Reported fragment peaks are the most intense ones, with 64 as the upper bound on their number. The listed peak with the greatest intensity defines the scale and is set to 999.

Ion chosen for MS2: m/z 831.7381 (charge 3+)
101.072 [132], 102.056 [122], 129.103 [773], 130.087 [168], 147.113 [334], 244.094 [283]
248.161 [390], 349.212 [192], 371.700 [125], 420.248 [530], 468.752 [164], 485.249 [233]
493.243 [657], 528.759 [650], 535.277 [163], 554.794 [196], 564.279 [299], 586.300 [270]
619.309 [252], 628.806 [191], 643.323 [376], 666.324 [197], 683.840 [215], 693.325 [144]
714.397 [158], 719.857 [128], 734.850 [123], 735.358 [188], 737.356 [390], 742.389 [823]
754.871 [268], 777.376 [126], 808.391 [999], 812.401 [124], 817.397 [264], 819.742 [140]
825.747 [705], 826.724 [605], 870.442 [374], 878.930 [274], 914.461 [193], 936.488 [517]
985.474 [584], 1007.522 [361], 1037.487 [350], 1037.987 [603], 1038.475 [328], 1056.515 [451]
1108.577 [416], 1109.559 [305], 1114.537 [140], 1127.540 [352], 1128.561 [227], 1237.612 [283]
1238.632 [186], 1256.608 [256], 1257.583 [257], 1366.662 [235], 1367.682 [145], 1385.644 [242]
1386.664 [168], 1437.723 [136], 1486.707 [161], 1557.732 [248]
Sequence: RGEAATGVQDAAEETAKAAMDATTK [99%]
Molecular formula: C100H169N31O41S; Calculated monoisotopic mass: 2492.1813 Da; Precursor mass error: +4.5 ppm; Share of listed intensity explained: 87%; Cleavages seen: 20 of 24; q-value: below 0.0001; Measured neutral mass: 2492.192 Da; Stretches of unproven order: R1-A5
Peak assignments:
- y(1), 147.113
- y(2), 248.161
- y(3), 349.212
- y(4), 420.248
- y(5), 535.277
- y(6), 666.324
- y(7), 737.356
- y(8), 808.391
- y(9), 936.488
- y(9)^2+, 468.752
- y(10), 1007.522
- y(11), 1108.577
- y(11)^2+, 554.794
- y(12), 1237.612
- y(12)^2+, 619.309
- y(13), 1366.662
- y(13)^2+, 683.840
- y(14), 1437.723
- y(15)^2+, 754.871
- y(16)^2+, 812.401
- b(5), 485.249
- b(6), 586.300
- b(7), 643.323
- b(8), 742.389
- b(8)^2+, 371.700
- b(9), 870.442
- b(10), 985.474
- b(10)^2+, 493.243
- b(11), 1056.515
- b(11)^2+, 528.759
- b(12), 1127.540
- b(12)^2+, 564.279
- b(13), 1256.608
- b(13)^2+, 628.806
- b(14), 1385.644
- b(14)^2+, 693.325
- b(15), 1486.707
- b(16), 1557.732
- b(18)^2+, 878.930
- b(19)^2+, 914.461
- b(21)^2+, 1037.487
- y(1)-18, 129.103
- y(1)-17, 130.087
- b(12)-18, 1109.559
- b(15)-18^2+, 734.850
- b(23)-18^2+, 1114.537
- a(8), 714.397
- p-18^3+, 825.747
- int QD, 244.094
- imm. Q, 101.072
- imm. E, 102.056
- b(15)-18^2+ iso1, 735.358
- b(21)^2+ iso1, 1037.987

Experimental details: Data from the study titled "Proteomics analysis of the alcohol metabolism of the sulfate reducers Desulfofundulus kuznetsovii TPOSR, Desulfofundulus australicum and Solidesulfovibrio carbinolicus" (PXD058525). Sample details: material: cells; genotype: wild type; treatment: electron donor: ethanol; dose: 20 mM; medium: sulfate basal medium with cobalt and vitamin B12; time: mid-exponential phase. Protease used: trypsin. The fragmentation method was HCD, and the measurements were made on Orbitrap Exploris 480.